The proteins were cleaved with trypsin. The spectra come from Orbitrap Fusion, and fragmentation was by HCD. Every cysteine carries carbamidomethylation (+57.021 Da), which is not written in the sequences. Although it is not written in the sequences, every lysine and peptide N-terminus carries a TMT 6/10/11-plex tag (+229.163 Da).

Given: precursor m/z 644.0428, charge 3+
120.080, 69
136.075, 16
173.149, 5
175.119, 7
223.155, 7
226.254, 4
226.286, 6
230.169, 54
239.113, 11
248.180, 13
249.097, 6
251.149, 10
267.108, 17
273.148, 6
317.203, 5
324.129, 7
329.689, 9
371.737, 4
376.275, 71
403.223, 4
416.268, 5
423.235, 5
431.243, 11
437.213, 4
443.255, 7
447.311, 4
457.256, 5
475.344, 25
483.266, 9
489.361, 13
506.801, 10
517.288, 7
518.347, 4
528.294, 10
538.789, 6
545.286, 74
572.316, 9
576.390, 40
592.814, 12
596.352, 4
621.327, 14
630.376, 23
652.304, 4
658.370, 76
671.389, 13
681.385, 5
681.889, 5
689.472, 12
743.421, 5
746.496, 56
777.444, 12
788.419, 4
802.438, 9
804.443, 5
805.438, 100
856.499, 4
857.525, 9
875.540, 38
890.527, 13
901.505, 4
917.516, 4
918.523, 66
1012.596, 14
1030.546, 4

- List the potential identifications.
  SNNIFLHEGLTVK (prob. 0.99)

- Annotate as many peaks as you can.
  y1: 376.28
y2: 475.34
y3: 576.39
y4: 689.47
y5: 746.50
y6: 875.54
y7: 1012.60
y7^2: 506.80
b1: 317.20
b2: 431.24
b3: 545.29
b4: 658.37
b5: 805.44
b6: 918.52
b7^2: 528.29
b8^2: 592.81
b9^2: 621.33
y6-H2O: 857.53
b5-NH3: 788.42
a3: 517.29
a4: 630.38
a5: 777.44
a6: 890.53
internal LH-CO: 223.16
internal HE-CO: 239.11
internal HE-H2O: 249.10
internal LH: 251.15
internal HE: 267.11
internal HEG: 324.13
internal LHEG: 437.21
Imm-F: 120.08
tag ion: 230.17